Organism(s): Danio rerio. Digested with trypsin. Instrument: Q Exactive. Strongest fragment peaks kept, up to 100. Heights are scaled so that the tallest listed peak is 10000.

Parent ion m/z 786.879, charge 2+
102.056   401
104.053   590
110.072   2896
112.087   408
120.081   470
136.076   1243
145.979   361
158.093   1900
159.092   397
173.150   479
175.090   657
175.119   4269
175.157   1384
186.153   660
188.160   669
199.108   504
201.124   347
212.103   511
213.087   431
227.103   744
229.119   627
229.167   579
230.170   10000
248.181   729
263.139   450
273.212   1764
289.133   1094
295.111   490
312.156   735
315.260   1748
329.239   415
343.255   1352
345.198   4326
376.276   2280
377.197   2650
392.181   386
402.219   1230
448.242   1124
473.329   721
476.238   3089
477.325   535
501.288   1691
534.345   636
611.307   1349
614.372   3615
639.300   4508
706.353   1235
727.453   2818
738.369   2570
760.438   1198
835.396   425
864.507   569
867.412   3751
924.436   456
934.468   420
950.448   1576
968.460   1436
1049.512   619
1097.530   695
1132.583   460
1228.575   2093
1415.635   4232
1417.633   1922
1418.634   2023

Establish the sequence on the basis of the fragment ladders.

Given a precursor m/z of 786.879 and a charge of 2+, the neutral mass equals 1571.743 Da.

From the C-terminus, the y series, with water plus one proton (19.018) as its origin:
y1 175.119: +156.101 = R
y3 377.197: +202.078 = possibly A + M, or D + S, or T + T (order not shown)
y(n) 706.353: +329.156 = an unread stretch
y(n) 835.396: +129.043 = E
y(n) 934.468: +99.072 = V
y(n) 1097.530: +163.062 = Y
y(n) 1228.575: +131.045 = M
Remaining mass between the last y ion and MH+: 344.18 = D with the terminal +229.16

The b ladder begins at 1.007 (a proton) and is read from the N-terminus:
b1 345.198: +344.191 = D with the terminal +229.16
b2 476.238: +131.040 = M
b3 639.300: +163.062 = Y
b4 738.369: +99.069 = V
b5 867.412: +129.043 = E
b6 968.460: +101.048 = T

b 968.460 plus y 377.197 differs from the neutral mass plus two protons by 228.10 = possibly D + L/I, or E + V, or M + P, or N + N (order not shown)

Combined: (tmt)-DMYVET[228.10 Da][202.078 Da]R. These steps give only the mass of each gap.

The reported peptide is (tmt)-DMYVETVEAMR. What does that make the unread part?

The gap of 228.10 is VE, calculated 228.111.
The gap of 202.078 is AM, calculated 202.078.
Calculated mass 1571.753 Da; observed 1571.743 Da.

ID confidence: confident
Peak assignments:
mz,ion
102.056,E immonium
104.053,M immonium
112.087,R-NH3 immonium
136.076,Y immonium
158.093,y1-NH3
175.119,y1
201.124,internal TV
229.119,internal VE
230.170,cleaved tag
263.139,internal YV
289.133,y2-NH3
295.111,internal MY
345.198,b1
377.197,y3
392.181,internal YVE
448.242,a2
476.238,b2
611.307,a3
639.300,b3
706.353,y6
738.369,b4
835.396,y7
867.412,b5
934.468,y8
950.448,b6-H2O
968.460,b6
1049.512,b7-H2O
1097.530,y9
1228.575,y10